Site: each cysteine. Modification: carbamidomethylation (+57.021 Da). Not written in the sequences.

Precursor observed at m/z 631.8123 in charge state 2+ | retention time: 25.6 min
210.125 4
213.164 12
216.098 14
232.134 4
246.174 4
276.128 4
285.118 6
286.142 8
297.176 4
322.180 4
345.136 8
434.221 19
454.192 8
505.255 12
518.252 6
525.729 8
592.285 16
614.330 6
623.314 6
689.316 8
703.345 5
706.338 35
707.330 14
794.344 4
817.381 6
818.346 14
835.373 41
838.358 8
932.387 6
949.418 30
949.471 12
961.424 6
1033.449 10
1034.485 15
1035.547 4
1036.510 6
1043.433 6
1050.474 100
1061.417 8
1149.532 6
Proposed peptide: LVTNENSAMQR
Match confidence: 99%
Mods: none
Formula: C50H87N17O19S
Monoisotopic mass: 1261.6085 Da
Mass error: +1.2 ppm
Share of listed intensity explained: 64%
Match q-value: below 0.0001
Residues the ladder does not order: M9-R11
Annotation:
m/z 1050.474: y9
m/z 835.373: y7
m/z 706.338: y6
m/z 949.418: y8
m/z 434.221: y3
m/z 592.285: y5
m/z 216.098: TN internal
m/z 818.346: y7-NH3
m/z 505.255: y4
m/z 1033.449: y9-NH3
m/z 525.729: y9^2
m/z 689.316: y6-NH3
m/z 1149.532: y10
m/z 932.387: y8-NH3

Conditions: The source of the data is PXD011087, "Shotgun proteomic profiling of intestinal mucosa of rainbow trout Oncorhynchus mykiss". In terms of species, the sample is from Oncorhynchus mykiss. Recorded for this sample: material: posterior intestinal mucosa; treatment: mock exposure (sterile tryptic soya broth); time: 3 days post exposure; extract: FASP tryptic digest. The digest was prepared with trypsin. Tandem mass spectra were obtained on TripleTOF 5600.